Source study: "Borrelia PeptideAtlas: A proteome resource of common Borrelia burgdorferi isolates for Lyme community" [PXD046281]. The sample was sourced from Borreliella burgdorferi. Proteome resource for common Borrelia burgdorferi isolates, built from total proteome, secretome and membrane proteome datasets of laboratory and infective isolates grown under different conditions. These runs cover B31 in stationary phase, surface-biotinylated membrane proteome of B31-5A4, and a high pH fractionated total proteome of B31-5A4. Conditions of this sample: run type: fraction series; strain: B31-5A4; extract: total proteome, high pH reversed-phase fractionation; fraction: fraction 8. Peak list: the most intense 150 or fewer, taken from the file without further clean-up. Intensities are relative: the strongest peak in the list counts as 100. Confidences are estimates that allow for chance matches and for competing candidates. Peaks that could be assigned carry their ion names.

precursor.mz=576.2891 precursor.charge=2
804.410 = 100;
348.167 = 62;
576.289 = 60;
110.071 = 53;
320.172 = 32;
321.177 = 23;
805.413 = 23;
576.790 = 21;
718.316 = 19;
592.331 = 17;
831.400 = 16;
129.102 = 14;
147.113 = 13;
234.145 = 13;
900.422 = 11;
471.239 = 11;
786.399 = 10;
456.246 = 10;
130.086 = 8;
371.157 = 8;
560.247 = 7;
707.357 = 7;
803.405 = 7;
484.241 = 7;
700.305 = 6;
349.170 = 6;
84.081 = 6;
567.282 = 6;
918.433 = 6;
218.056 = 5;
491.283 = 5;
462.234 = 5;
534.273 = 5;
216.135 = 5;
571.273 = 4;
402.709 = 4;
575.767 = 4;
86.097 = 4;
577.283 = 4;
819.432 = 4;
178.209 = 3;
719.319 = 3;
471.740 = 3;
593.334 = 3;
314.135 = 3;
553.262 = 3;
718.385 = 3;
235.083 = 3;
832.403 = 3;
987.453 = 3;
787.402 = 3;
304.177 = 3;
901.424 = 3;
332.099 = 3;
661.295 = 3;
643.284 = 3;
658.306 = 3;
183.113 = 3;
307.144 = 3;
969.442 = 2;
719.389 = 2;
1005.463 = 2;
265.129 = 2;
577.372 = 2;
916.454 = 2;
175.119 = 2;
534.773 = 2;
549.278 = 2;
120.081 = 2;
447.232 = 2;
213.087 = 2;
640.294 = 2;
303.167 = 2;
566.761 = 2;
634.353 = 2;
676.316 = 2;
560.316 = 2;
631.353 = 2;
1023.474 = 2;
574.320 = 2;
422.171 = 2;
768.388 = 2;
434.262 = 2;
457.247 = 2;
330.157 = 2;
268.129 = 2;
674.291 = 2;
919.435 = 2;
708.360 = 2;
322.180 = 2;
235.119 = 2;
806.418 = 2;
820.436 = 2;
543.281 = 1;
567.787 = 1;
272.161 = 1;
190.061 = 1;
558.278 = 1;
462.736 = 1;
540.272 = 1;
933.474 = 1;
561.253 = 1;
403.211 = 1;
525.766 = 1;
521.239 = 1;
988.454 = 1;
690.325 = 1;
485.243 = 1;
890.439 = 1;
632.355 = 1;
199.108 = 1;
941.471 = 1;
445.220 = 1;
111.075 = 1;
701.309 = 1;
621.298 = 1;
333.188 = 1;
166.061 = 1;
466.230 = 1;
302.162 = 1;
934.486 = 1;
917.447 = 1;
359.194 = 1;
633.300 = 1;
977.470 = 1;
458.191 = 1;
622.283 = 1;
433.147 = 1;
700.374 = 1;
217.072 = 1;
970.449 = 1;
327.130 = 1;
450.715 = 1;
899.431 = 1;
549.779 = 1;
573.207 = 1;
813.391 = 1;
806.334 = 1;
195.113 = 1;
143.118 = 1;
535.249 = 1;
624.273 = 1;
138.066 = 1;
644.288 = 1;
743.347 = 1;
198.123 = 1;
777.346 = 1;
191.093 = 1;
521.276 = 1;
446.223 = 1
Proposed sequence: no confident match
Neutral mass: 1150.564 Da